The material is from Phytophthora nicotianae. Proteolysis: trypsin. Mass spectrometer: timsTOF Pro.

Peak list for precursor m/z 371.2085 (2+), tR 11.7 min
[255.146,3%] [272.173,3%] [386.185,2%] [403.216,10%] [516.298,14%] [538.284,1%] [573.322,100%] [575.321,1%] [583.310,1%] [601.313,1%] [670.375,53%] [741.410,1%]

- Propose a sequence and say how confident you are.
  APGIMPR, confident, 99%

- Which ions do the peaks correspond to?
  y2-NH3 = 255.146, y2 = 272.173, y3-NH3 = 386.185, y3 = 403.216, y4 = 516.298, y5 = 573.322, y6 = 670.375, prec = 741.410

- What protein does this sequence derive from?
  ATP synthase subunit alpha (atp1, A0A222AK68), residues 131 to 137.

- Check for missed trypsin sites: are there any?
  No, none.

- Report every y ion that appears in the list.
  y2, y3, y4, y5 and y6.